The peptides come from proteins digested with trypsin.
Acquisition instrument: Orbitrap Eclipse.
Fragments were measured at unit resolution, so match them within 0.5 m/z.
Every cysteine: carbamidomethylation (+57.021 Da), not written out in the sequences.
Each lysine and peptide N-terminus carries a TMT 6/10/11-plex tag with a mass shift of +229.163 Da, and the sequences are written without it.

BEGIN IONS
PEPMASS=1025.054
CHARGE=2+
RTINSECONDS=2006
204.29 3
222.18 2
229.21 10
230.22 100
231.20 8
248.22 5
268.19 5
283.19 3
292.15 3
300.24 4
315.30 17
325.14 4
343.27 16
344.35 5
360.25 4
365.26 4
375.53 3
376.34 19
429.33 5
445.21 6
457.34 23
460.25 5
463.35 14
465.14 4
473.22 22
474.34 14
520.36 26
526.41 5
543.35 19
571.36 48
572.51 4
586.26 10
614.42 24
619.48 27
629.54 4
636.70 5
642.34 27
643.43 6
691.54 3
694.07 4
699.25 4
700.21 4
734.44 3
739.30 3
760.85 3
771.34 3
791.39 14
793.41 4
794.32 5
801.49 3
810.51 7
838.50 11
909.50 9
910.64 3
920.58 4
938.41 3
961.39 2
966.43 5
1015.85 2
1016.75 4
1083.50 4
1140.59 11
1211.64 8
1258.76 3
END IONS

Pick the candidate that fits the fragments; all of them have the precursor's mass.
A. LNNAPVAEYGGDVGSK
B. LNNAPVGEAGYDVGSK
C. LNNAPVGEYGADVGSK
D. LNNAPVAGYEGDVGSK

D, which is LNNAPVAGYEGDVGSK.

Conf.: very strong, 99%
Fragment matches: {"376.34": "y1", "463.35": "y2", "520.36": "y3", "619.48": "y4", "734.44": "y5", "791.39": "y6", "920.58": "y7", "1083.50": "y8", "1140.59": "y9", "1211.64": "y10", "343.27": "b1", "457.34": "b2", "571.36": "b3", "642.34": "b4", "838.50": "b6", "909.50": "b7", "966.43": "b8", "1258.76": "b10", "315.30": "a1", "429.33": "a2", "543.35": "a3", "614.42": "a4", "810.51": "a6", "572.51": "b3 13C", "643.43": "b4 13C", "910.64": "b7 13C"}